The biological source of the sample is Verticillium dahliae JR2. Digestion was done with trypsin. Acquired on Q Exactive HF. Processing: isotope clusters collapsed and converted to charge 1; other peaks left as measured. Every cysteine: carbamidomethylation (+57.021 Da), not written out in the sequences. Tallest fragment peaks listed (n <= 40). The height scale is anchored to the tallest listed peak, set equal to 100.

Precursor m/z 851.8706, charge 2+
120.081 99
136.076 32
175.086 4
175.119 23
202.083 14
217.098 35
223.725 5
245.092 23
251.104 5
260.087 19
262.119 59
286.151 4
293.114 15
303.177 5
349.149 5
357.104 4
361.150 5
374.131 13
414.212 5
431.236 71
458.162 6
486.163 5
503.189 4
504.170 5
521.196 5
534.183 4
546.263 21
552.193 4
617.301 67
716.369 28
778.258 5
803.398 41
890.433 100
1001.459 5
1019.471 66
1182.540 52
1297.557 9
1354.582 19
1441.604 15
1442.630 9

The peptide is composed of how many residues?
It contains 15 residues.

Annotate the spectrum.
175.119: y1 +R; 303.177: y2 +Q; 431.236: y3 +Q; 546.263: y4 +D; 617.301: y5 +A; 716.369: y6 +V; 803.398: y7 +S; 890.433: y8 +S; 1019.471: y9 +E; 1182.540: y10 +Y; 1297.557: y11 +D; 1354.582: y12 +G; 1441.604: y13 +S; 262.119: b2 +FN; 349.149: b3 +S; 521.196: b5 +GD; 286.151: y2-NH3; 414.212: y3-NH3; 1001.459: y9-H2O; 245.092: b2-NH3; 503.189: b5-H2O; 504.170: b5-NH3; 202.083: internal NS; 260.087: internal SGD; 293.114: internal YE; 374.131: internal NSGD; 120.081: imm(F); 136.076: imm(Y)

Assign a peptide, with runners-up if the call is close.
FNSGDYESSVADQQR, probability 0.99

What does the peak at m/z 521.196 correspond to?
The peak at m/z 521.196 is b5: the first 5 residues (FNSGD), charge 1+.

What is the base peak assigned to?
m/z 890.433, ion y8, the last 8 residues (SSVADQQR), charge 1+.

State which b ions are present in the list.
b2, b3 and b5.

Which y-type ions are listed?
y1, y2, y3, y4, y5, y6, y7, y8, y9, y10, y11, y12 and y13.